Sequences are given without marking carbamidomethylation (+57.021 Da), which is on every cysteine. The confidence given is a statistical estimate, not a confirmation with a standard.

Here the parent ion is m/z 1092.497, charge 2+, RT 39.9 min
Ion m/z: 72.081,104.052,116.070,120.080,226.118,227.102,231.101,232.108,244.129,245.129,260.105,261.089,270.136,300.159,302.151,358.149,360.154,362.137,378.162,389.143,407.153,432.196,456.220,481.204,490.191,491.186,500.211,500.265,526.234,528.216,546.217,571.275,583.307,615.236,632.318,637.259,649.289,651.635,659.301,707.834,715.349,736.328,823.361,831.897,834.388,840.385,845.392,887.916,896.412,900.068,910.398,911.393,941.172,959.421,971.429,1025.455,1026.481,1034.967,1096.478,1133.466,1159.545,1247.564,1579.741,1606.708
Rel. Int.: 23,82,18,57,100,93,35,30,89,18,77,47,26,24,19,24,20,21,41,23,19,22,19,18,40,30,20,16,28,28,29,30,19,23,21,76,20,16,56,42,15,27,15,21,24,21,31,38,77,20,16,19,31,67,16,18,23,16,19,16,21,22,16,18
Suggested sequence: MGLEDIWNSLSSVFTEMQP
Posterior probability: 0.99
Chemical formula: C96H146N22O32S2; Calculated mass: 2182.9915 Da; Share of listed intensity explained: 42%; Bonds covered: 9 of 18; Stretches of unproven order: M1-L3, E4-D5, S9-L10, S11-F14, T15-M17
Matched peaks:
72.08: immonium V
104.05: immonium M
116.07: y_1
120.08: immonium F
226.12: y_2-18
227.10: y_2-17
244.13: y_2
302.15: b_3
360.15: internal-FTE-18
362.14: internal-TEM
378.16: internal-FTE
490.19: internal-TEMQ
528.22: b_5-18
546.22: b_5
659.30: b_6
845.39: b_7
959.42: b_8
1025.46: y_9
1159.55: b_10
1579.74: b_14

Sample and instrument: Proteins were subjected to digestion with trypsin. Spectra were acquired by CID fragmentation.